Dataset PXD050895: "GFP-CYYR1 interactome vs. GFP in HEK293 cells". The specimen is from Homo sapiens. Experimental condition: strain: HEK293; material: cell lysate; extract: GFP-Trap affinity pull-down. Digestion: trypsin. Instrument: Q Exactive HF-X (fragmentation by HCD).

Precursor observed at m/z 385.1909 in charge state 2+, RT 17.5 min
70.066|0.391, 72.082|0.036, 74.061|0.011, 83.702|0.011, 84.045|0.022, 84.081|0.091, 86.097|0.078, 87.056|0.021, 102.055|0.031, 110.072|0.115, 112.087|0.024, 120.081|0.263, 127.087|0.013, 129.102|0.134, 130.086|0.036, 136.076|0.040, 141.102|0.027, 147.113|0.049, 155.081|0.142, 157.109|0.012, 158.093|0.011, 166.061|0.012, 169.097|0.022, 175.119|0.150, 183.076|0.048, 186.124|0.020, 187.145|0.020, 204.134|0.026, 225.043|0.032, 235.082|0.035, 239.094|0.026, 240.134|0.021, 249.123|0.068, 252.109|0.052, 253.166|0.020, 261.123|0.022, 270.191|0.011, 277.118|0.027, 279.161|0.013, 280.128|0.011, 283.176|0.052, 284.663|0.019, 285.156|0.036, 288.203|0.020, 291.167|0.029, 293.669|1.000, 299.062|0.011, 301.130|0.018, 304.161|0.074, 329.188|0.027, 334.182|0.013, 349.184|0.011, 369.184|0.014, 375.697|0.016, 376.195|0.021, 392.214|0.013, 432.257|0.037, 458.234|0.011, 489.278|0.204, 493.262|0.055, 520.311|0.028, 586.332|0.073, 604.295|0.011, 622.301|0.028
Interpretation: FETTSGK [0.99]
Modifications: none; Error: +2.4 ppm; Intensity explained: 23%; Bonds covered: 6 of 6; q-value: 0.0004; Protein's organism: Homo sapiens; Measured neutral mass: 768.367 Da; Order not fixed by the main ion series: none
Matched peaks: 74.06 = immonium T, 84.05 = immonium E-H2O, 84.08 = immonium K-NH3, 102.06 = immonium E, 120.08 = immonium F, 129.10 = y1-H2O, 130.09 = y1-NH3, 147.11 = y1, 186.12 = y2-H2O, 204.13 = y2, 249.12 = a2, 277.12 = b2, 291.17 = y3, 392.21 = y4, 493.26 = y5, 604.30 = y6-H2O, 622.30 = y6